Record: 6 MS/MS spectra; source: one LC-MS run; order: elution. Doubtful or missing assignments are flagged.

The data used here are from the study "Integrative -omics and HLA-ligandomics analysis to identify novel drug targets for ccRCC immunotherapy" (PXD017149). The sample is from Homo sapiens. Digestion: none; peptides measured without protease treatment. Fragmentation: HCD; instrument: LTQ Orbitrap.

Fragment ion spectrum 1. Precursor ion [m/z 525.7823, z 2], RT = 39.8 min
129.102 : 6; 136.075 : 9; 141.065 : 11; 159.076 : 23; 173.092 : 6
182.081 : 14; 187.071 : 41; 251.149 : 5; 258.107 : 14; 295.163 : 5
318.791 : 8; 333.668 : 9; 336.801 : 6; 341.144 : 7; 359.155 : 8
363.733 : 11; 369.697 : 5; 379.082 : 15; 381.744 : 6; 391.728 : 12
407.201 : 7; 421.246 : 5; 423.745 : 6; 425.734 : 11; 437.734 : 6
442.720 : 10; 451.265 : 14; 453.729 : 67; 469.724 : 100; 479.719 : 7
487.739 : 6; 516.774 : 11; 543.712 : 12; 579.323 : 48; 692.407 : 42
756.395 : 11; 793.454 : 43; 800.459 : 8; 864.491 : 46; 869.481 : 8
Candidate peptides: {"GEATLQRIY": "99%"}
What each peak is: 136.075 is Y immonium, 159.076 is a2, 173.092 is internal AT, 182.081 is y1, 187.071 is b2, 258.107 is b3, 295.163 is y2, 341.144 is b4-H2O, 359.155 is b4, 369.697 is b7-H2O++, 423.745 is y7-H2O++, 451.265 is y3, 516.774 is precursor-H2O++, 579.323 is y4, 692.407 is y5, 756.395 is b7, 793.454 is y6, 864.491 is y7, 869.481 is b8

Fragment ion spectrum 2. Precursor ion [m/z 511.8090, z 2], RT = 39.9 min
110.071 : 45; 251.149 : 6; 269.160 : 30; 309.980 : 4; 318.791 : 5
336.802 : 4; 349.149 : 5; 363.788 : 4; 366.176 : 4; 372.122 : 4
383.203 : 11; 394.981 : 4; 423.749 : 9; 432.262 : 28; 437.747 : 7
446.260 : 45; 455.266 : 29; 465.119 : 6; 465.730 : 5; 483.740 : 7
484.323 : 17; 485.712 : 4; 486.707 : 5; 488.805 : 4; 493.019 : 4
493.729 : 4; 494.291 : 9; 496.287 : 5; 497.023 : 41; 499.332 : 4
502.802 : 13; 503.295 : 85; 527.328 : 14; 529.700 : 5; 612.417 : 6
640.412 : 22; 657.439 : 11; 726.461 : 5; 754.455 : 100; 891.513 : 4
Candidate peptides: {"REKILNHL": "70%", "GRSLIINHL": "10%", "other": "20%"}
More than one sequence is compatible with the scan.
What each peak is for the first candidate: 110.071 is H immonium, 251.149 is y2-H2O, 269.160 is y2, 366.176 is y3-NH3, 383.203 is y3, 437.747 is b7-NH3++, 446.260 is b7++, 496.287 is y4, 499.332 is a4, 502.802 is precursor-H2O++, 503.295 is precursor-NH3++, 527.328 is b4, 612.417 is a5, 640.412 is b5, 726.461 is a6, 754.455 is b6, 891.513 is b7

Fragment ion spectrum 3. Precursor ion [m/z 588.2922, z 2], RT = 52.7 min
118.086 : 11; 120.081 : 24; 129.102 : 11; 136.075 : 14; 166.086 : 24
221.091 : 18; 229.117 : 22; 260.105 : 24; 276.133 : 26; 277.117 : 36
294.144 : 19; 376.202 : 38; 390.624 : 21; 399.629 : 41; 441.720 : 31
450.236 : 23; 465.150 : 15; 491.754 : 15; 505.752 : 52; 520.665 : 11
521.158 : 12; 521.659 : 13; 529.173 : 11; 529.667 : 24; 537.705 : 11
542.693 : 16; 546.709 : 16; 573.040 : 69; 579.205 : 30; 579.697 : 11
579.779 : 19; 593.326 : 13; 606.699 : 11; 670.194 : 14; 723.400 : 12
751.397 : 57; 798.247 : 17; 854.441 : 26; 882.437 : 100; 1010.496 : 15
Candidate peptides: {"HRLWSAMQF": "99%"}
What each peak is: 120.081 is F immonium, 166.086 is y1, 260.105 is internal MQ, 276.133 is y2-H2O, 277.117 is y2-NH3, 294.144 is y2, 376.202 is b6++, 441.720 is b7++, 505.752 is b8++, 579.779 is precursor-NH3++, 593.326 is b4, 723.400 is a6, 751.397 is b6, 854.441 is a7, 882.437 is b7, 1010.496 is b8

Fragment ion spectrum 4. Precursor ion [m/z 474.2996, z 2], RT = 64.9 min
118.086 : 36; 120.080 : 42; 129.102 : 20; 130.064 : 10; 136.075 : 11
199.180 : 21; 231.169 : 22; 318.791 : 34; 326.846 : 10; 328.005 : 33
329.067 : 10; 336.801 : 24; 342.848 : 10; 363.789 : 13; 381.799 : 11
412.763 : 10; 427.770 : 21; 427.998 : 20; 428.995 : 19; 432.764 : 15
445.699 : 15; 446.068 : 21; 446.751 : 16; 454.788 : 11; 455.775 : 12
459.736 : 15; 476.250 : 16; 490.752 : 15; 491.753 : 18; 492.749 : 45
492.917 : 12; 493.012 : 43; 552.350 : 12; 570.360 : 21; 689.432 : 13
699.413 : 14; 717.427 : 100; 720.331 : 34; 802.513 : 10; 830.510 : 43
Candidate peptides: {"KILGASFLV": "90%"}
What each peak is: 118.086 is y1, 120.080 is F immonium, 231.169 is y2, 552.350 is b6-H2O, 570.360 is b6, 689.432 is a7, 699.413 is b7-H2O, 717.427 is b7, 802.513 is a8, 830.510 is b8

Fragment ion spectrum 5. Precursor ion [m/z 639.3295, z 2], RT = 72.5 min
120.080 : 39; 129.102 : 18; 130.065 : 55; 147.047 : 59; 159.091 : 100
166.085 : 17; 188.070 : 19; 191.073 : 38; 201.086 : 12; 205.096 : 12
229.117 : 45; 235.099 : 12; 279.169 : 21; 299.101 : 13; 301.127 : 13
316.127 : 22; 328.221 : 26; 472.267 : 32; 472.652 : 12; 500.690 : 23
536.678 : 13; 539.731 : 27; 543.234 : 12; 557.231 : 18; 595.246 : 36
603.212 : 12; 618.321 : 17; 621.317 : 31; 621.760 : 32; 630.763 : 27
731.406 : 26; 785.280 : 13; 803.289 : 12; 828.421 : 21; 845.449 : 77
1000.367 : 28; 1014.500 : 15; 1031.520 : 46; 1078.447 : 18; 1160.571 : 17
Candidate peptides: {"KQVDFLNWEV": "99%"}
What each peak is: 120.080 is F immonium, 159.091 is W immonium, 229.117 is y2-H2O, 618.321 is b5, 731.406 is b6, 828.421 is b7-NH3, 845.449 is b7, 1014.500 is b8-NH3, 1031.520 is b8, 1160.571 is b9

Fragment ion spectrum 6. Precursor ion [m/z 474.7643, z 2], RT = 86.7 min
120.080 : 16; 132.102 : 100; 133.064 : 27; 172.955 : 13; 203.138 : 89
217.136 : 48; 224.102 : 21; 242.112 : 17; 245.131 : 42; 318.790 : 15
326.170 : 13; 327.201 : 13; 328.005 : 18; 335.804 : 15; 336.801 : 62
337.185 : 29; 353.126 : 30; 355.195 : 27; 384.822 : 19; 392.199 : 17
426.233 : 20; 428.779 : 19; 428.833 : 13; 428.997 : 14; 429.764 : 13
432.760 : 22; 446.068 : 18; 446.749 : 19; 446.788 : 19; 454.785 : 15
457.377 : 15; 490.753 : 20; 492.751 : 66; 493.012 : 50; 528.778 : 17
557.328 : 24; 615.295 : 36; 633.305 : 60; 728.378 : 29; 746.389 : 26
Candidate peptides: {"MLFPGSIAL": "99%"}
What each peak is: 120.080 is F immonium, 132.102 is y1, 203.138 is y2, 217.136 is a2, 224.102 is internal PGS-H2O, 242.112 is internal PGS, 245.131 is b2, 355.195 is internal PGSI, 392.199 is b3, 426.233 is internal PGSIA, 557.328 is y6, 615.295 is b6-H2O, 633.305 is b6, 728.378 is b7-H2O, 746.389 is b7